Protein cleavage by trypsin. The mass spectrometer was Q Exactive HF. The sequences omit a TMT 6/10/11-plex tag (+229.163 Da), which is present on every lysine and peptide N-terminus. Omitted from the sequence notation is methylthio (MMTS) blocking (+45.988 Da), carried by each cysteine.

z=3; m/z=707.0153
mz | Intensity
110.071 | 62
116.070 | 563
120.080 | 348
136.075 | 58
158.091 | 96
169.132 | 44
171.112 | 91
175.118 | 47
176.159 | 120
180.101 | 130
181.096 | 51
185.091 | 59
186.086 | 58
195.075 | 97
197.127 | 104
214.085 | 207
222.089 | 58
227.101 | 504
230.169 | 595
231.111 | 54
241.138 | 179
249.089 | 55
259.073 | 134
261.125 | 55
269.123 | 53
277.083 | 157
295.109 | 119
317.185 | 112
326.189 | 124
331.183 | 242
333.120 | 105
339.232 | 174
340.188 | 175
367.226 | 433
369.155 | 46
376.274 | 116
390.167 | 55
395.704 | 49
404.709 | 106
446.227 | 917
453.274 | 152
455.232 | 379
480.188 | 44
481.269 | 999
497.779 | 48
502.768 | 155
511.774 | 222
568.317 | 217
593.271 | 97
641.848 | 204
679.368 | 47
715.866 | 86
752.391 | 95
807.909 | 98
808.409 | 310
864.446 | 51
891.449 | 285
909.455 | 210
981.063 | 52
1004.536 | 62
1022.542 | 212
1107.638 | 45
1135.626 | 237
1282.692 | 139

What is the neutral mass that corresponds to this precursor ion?
2118.024 Da, where the mass equals 3 times (m/z − 1.00728).

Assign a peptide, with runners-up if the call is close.
HNPTETILFM(+15.99)GQLM(+15.99)EP
Estimated probability: 0.99

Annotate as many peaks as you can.
ion	m/z
y(1)	116.070
b(1)	367.226
b(2)	481.269
b(2) 2+	241.138
b(4)	679.368
b(4) 2+	340.188
b(5)	808.409
b(5) 2+	404.709
b(6)	909.455
b(6) 2+	455.232
b(7)	1022.542
b(7) 2+	511.774
b(8)	1135.626
b(8) 2+	568.317
b(9)	1282.692
b(9) 2+	641.848
b(12) 2+	807.909
b(13) 2+	864.446
y(2)-H2O	227.101
b(4)-H2O 2+	331.183
b(5)-H2O 2+	395.704
b(6)-H2O	891.449
b(6)-H2O 2+	446.227
b(7)-H2O	1004.536
b(7)-H2O 2+	502.768
a(1)	339.232
a(2)	453.274
GQ-CO internal	158.091
GQ internal	186.086
M(+15.99)E-CO internal	249.089
M(+15.99)E-H2O internal	259.073
LM(+15.99) internal	261.125
M(+15.99)E internal	277.083
FM(+15.99) internal	295.109
M(+15.99)GQ internal	333.120
LM(+15.99)E internal	390.167
FM(+15.99)GQ internal	480.188
imm(H)	110.071
imm(F)	120.080
intact tag	230.169

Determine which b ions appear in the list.
b1, b2, b4, b5, b6, b7, b8, b9, b12 and b13.